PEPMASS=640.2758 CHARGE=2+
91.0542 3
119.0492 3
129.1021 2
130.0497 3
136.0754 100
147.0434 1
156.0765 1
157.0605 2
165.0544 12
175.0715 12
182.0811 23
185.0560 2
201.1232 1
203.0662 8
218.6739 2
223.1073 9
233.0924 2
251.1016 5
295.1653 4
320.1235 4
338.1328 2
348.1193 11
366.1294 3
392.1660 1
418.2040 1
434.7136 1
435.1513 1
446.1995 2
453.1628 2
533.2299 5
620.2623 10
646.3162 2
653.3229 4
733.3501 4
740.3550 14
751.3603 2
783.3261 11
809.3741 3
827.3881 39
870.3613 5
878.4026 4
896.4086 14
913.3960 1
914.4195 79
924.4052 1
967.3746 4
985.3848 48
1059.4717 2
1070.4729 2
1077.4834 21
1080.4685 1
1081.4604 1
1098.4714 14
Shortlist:
  DSYSSSRSDLY: near certain, 99%
Modified residues: none; Elemental formula: C53H78N14O23; Precursor mass error: +0.5 ppm; Intensity explained: 87%; Cleavages seen: 9 of 10; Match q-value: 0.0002
Assignments:
- 136.0754: immonium Y
- 175.0715: a2
- 182.0811: y1
- 185.0560: b2-H2O
- 203.0662: b2
- 223.1073: int. SY-CO
- 233.0924: int. SY-H2O
- 251.1016: int. SY
- 295.1653: y2
- 338.1328: a3
- 348.1193: b3-H2O
- 366.1294: b3
- 392.1660: b7++
- 418.2040: int. SSSR
- 435.1513: b4-H2O
- 446.1995: int. SRSD
- 453.1628: b4
- 653.3229: y5
- 740.3550: y6
- 783.3261: b7
- 809.3741: y7-H2O
- 827.3881: y7
- 870.3613: b8
- 896.4086: y8-H2O
- 914.4195: y8
- 967.3746: b9-H2O
- 985.3848: b9
- 1059.4717: y9-H2O
- 1070.4729: a10
- 1077.4834: y9
- 1098.4714: b10

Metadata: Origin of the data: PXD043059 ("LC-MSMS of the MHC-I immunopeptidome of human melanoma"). Sampled organism(s): Homo sapiens. Recorded for this sample: extract: MHC class I immunoprecipitated peptides. Note that the peptides were measured with no protease digestion. The instrument used was orbitrap.